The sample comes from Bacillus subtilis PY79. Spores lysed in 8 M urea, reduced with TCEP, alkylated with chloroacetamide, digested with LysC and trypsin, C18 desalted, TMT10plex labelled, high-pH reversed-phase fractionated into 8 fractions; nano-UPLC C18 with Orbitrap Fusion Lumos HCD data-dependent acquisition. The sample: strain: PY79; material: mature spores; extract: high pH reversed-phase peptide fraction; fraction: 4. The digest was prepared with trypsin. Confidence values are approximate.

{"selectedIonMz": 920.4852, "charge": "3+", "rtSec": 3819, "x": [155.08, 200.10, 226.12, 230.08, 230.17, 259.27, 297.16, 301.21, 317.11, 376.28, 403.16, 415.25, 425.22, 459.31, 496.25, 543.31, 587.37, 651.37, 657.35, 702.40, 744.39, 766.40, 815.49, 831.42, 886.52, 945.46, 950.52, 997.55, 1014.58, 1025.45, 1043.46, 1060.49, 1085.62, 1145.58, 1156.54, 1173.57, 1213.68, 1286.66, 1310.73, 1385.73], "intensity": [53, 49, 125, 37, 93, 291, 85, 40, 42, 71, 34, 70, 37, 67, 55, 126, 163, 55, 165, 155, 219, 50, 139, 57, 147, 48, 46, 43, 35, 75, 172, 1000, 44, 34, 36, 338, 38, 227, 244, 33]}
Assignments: 376.28 = y1 +K(+229.16) | 651.37 = y3 +QM(+15.99) | 766.40 = y4 +D | 950.52 = y6 +AI | 301.21 = b1 +(+229.16)-A | 415.25 = b2 +N | 543.31 = b3 +Q | 657.35 = b4 +N | 744.39 = b5 +S | 831.42 = b6 +S | 945.46 = b7 +N | 1060.49 = b8 +D | 1173.57 = b9 +L | 1286.66 = b10 +L | 1385.73 = b11 +V | 459.31 = y2-CH4SO | 587.37 = y3-CH4SO | 702.40 = y4-CH4SO | 815.49 = y5-CH4SO | 886.52 = y6-CH4SO | 1014.58 = y7-CH4SO | 1085.62 = y8-CH4SO | 1213.68 = y10-CH4SO | 1310.73 = y11-CH4SO | 1043.46 = b8-NH3 | 1156.54 = b9-NH3 | 1145.58 = a9 | 155.08 = int PG | 200.10 = int AQ | 226.12 = int PGA | 230.08 = int ND | 297.16 = int PGAA | 317.11 = int SND | 403.16 = int NSSN | 425.22 = int PGAAQ | 496.25 = int PGAAQA | 230.17 = tag ion
Call: (+229.16)-ANQNSSNDLLVPGAAQAIDQM(+15.99)K(+229.16) (high)
Molecular formula: C110[13C]8H197N31[15N]2O40S
Share of listed intensity explained: 92%
Cleavages seen: 15 of 21
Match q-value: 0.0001
Neutral mass: 2758.434 Da
Order not fixed by the main ion series: P12-Q16, A17-I18, Q20-M21